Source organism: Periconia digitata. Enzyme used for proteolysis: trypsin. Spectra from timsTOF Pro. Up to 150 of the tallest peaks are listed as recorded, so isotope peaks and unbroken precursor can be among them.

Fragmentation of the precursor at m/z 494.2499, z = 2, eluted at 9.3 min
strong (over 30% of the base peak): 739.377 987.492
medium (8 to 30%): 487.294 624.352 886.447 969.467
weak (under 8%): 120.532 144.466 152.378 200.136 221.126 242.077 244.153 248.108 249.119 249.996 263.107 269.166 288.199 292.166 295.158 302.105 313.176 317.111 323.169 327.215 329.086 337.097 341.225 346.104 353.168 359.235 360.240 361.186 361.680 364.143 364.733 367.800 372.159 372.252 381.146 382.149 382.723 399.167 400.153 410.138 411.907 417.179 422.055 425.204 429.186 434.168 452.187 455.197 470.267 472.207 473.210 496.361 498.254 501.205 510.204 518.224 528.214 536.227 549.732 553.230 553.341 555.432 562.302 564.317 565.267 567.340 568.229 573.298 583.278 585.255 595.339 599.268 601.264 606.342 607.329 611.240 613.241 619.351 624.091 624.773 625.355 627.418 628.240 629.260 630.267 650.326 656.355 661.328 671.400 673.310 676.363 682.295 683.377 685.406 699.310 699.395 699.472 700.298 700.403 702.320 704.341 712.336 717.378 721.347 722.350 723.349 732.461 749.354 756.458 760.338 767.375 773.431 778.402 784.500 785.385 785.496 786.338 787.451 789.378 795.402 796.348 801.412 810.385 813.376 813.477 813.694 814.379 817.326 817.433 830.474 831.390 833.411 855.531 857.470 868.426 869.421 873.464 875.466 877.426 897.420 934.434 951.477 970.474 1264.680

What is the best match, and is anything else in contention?
TFDHQALR [high]

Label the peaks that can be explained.
288.199 y2 | 359.235 y3 | 487.294 y4 | 244.153 y4++ | 624.352 y5 | 739.377 y6 | 886.447 y7 | 249.119 b2 | 364.143 b3 | 501.205 b4 | 629.260 b5 | 700.298 b6 | 813.376 b7 | 341.225 y3-H2O | 470.267 y4-NH3 | 607.329 y5-NH3 | 361.186 y6-H2O++ | 361.680 y6-NH3++ | 868.426 y7-H2O | 682.295 b6-H2O | 796.348 b7-NH3 | 221.126 a2 | 473.210 a4 | 601.264 a5 | 785.385 a7 | 987.492 precursor | 381.146 DHQ internal | 452.187 DHQA internal | 528.214 FDHQ internal | 360.240 y3 iso1 | 382.149 DHQ internal iso1 | 625.355 y5 iso1 | 630.267 b5 iso1 | 814.379 b7 iso1